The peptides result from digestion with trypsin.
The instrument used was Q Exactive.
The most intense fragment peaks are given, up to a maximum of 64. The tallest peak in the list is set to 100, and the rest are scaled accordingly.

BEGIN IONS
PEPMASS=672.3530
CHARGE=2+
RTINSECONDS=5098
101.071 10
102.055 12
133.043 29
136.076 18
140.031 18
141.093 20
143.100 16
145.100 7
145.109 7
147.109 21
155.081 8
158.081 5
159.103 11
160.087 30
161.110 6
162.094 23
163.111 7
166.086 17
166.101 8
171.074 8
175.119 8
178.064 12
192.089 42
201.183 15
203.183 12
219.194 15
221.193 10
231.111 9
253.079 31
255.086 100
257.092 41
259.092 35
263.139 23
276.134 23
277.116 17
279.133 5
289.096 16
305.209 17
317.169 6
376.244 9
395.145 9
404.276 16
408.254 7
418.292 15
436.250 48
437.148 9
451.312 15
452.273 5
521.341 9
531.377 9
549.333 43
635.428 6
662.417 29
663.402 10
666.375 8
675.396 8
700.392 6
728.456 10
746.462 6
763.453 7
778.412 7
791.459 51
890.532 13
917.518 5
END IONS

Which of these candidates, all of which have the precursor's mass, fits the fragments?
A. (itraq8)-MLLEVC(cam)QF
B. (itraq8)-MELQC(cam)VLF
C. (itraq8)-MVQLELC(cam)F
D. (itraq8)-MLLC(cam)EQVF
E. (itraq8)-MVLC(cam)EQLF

A fits best.

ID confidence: firm
Annotated peaks:
m/z 101.071: imm(Q)
m/z 102.055: imm(E)
m/z 133.043: imm(C(cam))
m/z 166.086: y1
m/z 276.134: y2-H2O
m/z 277.116: y2-NH3
m/z 305.209: tag ion
m/z 408.254: a1
m/z 436.250: b1
m/z 437.148: y3-NH3
m/z 521.341: a2
m/z 549.333: b2
m/z 662.417: b3
m/z 791.459: b4
m/z 890.532: b5